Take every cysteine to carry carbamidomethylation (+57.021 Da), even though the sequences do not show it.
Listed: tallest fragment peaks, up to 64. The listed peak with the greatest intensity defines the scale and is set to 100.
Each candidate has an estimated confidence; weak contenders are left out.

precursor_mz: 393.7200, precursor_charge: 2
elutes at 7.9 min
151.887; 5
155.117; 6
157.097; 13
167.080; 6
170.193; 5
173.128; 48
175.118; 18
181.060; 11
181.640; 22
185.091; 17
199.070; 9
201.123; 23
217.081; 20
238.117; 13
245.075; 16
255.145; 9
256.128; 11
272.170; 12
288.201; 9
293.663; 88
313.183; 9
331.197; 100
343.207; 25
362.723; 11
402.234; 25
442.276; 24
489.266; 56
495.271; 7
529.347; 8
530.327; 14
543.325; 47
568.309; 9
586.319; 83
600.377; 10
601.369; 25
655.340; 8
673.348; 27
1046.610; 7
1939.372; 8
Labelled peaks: y3 at 331.20 | y6++ at 293.66 | y6 at 586.32 | y5 at 489.27 | a2 at 173.13 | y7 at 673.35 | y4 at 402.23 | b2 at 201.12 | SP internal at 185.09 | PSA-H2O internal at 238.12 | SP-CO internal at 157.10 | PSA internal at 256.13 | y6-H2O at 568.31 | y3-H2O at 313.18 | y7-H2O at 655.34 | SP-H2O internal at 167.08
Best candidate: ISPSAPSK (firm)
Mods: none
Calculated mass: 785.4283 Da
Explained intensity: 62%
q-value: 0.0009
Taxon: Saccharomyces cerevisiae
Order not fixed by the main ion series: P6-K8

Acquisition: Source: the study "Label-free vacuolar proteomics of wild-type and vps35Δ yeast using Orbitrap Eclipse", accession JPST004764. The material is from Saccharomyces cerevisiae. Sample details: strain: BY4741; material: isolated vacuoles; genotype: vps35 deletion; time: stationary phase. Proteins were subjected to digestion with trypsin. For these measurements the instrument was Orbitrap Eclipse and fragmentation was done by HCD.